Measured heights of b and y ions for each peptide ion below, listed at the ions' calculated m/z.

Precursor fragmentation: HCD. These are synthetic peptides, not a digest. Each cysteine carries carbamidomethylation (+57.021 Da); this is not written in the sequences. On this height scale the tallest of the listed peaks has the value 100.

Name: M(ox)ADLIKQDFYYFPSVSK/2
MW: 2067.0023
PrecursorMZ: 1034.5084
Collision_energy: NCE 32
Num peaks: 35
147.113 7 y1
219.080 28 b2
234.145 34 y2
333.213 13 y3
334.107 52 b3
420.245 10 y4
447.191 43 b4
466.231 1 b8++
517.298 100 y5
539.766 2 b9++
560.275 13 b5
621.297 4 b10++
664.366 26 y6
688.370 1 b6
702.829 2 b11++
754.875 6 y12++
811.417 2 y13++
816.428 3 b7
827.430 11 y7
867.959 1 y14++
925.472 2 y15++
931.455 4 b8
960.991 1 y16++
990.493 6 y8
1078.524 5 b9
1137.562 7 y9
1241.587 6 b10
1252.589 7 y10
1380.647 10 y11
1404.650 4 b11
1508.742 13 y12
1551.719 3 b12
1621.826 3 y13
1734.910 1 y14
1849.937 1 y15

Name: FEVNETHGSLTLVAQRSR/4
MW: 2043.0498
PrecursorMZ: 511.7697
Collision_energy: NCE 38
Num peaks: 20
175.119 10 y1
262.151 2 y2
277.118 27 b2
415.254 3 y7++
442.253 31 y12+++
465.778 8 y8++
475.936 7 y13+++
556.964 7 y15+++
565.836 15 y10++
589.987 2 y16+++
594.346 100 y11++
617.348 9 y5
662.876 57 y12++
713.400 33 y13++
716.416 4 y6
777.921 16 y14++
829.500 3 y7
834.942 14 y15++
930.548 2 y8
1187.686 2 y11

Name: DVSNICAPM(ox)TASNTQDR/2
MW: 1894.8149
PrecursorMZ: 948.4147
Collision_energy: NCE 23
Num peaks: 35
175.119 3 y1
215.103 3 b2
290.146 5 y2
302.135 1 b3
416.178 17 b4
418.204 4 y3
519.252 7 y4
529.262 42 b5
568.754 4 y10++
604.272 2 y11++
633.295 6 y5
684.288 7 y12++
689.292 16 b6
720.327 26 y6
740.830 8 y13++
760.329 38 b7
791.364 9 y7
797.851 10 y14++
841.367 28 y15++
857.382 1 b8
890.901 1 y16++
892.412 9 y8
1004.418 4 b9
1039.447 2 y9
1105.465 3 b10
1136.500 100 y10
1176.502 9 b11
1207.537 33 y11
1263.534 2 b12
1367.568 48 y12
1377.577 3 b13
1478.625 1 b14
1480.652 3 y13
1606.684 1 b15
1721.711 1 b16